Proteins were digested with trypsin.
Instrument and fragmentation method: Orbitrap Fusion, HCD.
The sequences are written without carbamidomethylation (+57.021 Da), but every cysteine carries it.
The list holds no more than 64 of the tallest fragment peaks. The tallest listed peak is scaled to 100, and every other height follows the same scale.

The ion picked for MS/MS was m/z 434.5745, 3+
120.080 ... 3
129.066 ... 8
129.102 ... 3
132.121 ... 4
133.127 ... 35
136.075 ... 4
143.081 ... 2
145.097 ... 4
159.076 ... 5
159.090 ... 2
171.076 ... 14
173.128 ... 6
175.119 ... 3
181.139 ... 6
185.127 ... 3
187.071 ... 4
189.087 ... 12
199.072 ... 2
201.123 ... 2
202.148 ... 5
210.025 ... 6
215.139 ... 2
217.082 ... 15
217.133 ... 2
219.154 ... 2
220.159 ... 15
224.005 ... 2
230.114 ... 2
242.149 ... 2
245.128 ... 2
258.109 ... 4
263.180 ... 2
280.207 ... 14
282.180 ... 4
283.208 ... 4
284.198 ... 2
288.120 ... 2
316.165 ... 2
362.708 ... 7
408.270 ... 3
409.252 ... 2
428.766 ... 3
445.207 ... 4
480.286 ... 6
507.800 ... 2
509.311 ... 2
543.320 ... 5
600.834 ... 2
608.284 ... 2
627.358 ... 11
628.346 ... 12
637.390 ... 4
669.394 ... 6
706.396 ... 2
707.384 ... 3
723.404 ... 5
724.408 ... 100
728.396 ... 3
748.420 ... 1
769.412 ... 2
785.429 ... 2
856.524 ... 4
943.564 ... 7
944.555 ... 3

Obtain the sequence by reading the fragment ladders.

Precursor m/z = 434.5745, charge = 3+, neutral mass = 1300.702 Da.

For the y series, read from the C-terminus and start from water plus a proton (19.018):
y1 181.139: +162.121 = R(+6.02)
y2 280.207: +99.068 = V
y3 409.252: +129.045 = E
y4 480.286: +71.034 = A
y5 627.358: +147.072 = F
y6 724.408: +97.050 = P
y7 856.524: +132.116 = K(+4.03)
y8 943.564: +87.040 = S
MH+ - last y ion: 358.14 = an open gap

b series, N-terminal end first, starting from the mass of a proton (1.007):
b2 217.082: +216.075 = a mass that would fit D + T, or E + S
b3 288.120: +71.038 = A

From b 288.120, y 943.564 and the neutral mass: 71.03 = A

Combined: <216.075>AASK(+4.03)PFAEVR(+6.02). These steps give only the mass of each gap.

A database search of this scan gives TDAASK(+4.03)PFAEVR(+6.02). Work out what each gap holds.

216.075: TD, 216.075 by calculation
Its calculated mass is 1300.702 Da, and the precursor gives 1300.702.

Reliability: 99%
Assigned peaks: Imm-F 120.080 | internal AA 143.081 | internal AS 159.076 | y1 181.139 | internal DA 187.071 | a2 189.087 | b2-18 199.072 | internal SK(+4.03)-18 202.148 | b2 217.082 | internal PF-28 217.133 | internal SK(+4.03) 220.159 | internal AAS 230.114 | internal PF 245.128 | internal DAA 258.109 | y2-17 263.180 | y2 280.207 | b3 288.120 | internal PFA 316.165 | y6^2+ 362.708 | y3 409.252 | y7^2+ 428.766 | internal PFAE 445.207 | y4 480.286 | y9^2+ 507.800 | y10^2+ 543.320 | y11^2+ 600.834 | y5 627.358 | y6-18 706.396 | y6-17 707.384 | y6 724.408 | y7 856.524 | y8 943.564